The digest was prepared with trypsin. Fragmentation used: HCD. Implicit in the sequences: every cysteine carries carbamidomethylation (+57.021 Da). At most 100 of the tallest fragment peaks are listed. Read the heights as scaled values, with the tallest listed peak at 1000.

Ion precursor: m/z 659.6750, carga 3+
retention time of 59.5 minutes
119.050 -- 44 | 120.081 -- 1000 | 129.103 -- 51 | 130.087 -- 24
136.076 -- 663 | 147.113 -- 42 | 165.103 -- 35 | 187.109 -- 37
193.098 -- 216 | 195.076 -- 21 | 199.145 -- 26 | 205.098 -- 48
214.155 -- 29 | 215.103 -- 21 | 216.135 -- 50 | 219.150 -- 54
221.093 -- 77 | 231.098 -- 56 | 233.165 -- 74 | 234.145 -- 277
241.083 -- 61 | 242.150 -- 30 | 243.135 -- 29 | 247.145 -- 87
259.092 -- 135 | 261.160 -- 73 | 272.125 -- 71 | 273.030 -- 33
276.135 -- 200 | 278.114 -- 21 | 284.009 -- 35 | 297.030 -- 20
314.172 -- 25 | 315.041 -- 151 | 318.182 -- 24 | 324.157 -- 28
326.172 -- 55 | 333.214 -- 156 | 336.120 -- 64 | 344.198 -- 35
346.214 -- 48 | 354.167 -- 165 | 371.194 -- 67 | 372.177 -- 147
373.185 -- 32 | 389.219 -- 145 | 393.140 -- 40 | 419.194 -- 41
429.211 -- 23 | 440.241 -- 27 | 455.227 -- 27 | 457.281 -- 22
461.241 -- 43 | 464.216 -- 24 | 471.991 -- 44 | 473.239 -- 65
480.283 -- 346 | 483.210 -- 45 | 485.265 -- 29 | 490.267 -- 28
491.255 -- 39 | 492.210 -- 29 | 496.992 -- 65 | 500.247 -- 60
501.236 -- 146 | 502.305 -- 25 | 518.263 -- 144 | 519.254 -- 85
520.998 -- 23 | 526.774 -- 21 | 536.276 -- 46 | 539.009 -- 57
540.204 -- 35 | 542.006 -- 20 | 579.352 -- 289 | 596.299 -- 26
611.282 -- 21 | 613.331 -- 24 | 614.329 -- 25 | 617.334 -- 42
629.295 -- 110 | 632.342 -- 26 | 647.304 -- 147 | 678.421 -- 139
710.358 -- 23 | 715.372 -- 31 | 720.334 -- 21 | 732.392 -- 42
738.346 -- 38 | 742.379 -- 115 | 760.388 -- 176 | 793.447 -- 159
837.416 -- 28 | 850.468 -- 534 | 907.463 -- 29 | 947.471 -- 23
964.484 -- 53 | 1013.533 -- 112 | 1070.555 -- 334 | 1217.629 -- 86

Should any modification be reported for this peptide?
No, there is none to report.

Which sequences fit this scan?
EELFQLFGYGDVVFVSK
Estimated probability: 99%
Next best: none close

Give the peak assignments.
120.081,imm F
129.103,y1-H2O+
130.087,y1-NH3+
136.076,imm Y
147.113,y1+
187.109,int(VS)
193.098,int(GY-CO)
199.145,int(VV)
205.098,int(FG)
214.155,int(QL-CO)
215.103,int(DV)
216.135,y2-H2O+
219.150,int(VF-CO)
221.093,int(GY)
231.098,a2+
233.165,int(LF-CO)
234.145,y2+
241.083,b2-H2O+
242.150,int(QL)
243.135,int(EL)
247.145,int(VF)
259.092,b2+
261.160,int(LF)
272.125,int(GDV)
276.135,int(FQ)
278.114,int(GYG)
314.172,int(DVV)
318.182,int(LFG)
333.214,y3+
336.120,int(YGD)
346.214,int(VVF)
354.167,b3-H2O+
371.194,int(GDVV)
372.177,b3+
389.219,int(LFQ)
393.140,int(GYGD)
461.241,int(DVVF)
480.283,y4+
501.236,b4-H2O+
502.305,int(LFQL)
518.263,int(ELFQ)
526.774,y10-H2O++
579.352,y5+
629.295,b5-H2O+
647.304,b5+
678.421,y6+
732.392,a6+
742.379,b6-H2O+
760.388,b6+
793.447,y7+
850.468,y8+
907.463,b7+
964.484,b8+
1013.533,y9+
1070.555,y10+
1217.629,y11+

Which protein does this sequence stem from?
Ketohexokinase (KHK, P50053), residues 177 to 193.